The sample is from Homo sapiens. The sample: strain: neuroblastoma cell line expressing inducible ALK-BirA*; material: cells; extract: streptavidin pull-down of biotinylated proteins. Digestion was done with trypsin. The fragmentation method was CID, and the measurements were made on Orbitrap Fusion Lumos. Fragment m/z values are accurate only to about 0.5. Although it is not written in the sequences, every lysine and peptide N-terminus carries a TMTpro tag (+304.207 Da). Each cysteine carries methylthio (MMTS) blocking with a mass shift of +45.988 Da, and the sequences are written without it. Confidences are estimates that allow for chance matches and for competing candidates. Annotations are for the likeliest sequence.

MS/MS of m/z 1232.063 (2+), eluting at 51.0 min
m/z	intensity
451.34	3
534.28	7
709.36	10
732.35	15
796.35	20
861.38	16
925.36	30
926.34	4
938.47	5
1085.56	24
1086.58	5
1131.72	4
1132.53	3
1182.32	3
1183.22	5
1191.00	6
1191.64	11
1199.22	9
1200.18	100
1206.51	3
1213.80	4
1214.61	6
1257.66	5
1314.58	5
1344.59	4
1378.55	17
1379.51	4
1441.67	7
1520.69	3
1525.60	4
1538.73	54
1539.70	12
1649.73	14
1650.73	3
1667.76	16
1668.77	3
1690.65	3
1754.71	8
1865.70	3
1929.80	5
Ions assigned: 451.34 is y1 +K, 709.36 is y3 +EE, 938.47 is y6 +GGD, 1085.56 is y7 +F, 1257.66 is y9 +GD, 1344.59 is y10 +S, 1441.67 is y11 +P, 1538.73 is y12 +P, 1667.76 is y13 +E, 1929.80 is y15 +M[Oxidation]D, 534.28 is b2 +ND, 796.35 is b4 +M[Oxidation]D, 925.36 is b5 +E, 1206.51 is b8 +PPS, 1378.55 is b10 +GD, 1525.60 is b11 +F, 1754.71 is b14 +GGD, 1520.69 is y12-18, 1649.73 is y13-18, 1865.70 is b15-18, 926.34 is b5+i, 1086.58 is y7+i, 1379.51 is b10+i, 1539.70 is y12+i, 1668.77 is y13+i
Putative peptide: NDM[Oxidation]DEPPSGDFGGDEEK
Estimated probability: 0.99
Modifications: oxidation on M3 | Chemical formula: C90[13C]14H157N21[15N]4O41S | Matched intensity: 58% | Bond coverage: 10 of 16 | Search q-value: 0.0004 | Source protein: Chromodomain-helicase-DNA-binding protein 4 (CHD4, Q14839) | Species: Homo sapiens | Order not shown by the fragments: N1-D2, M3-D4, G9-D10, G12-D14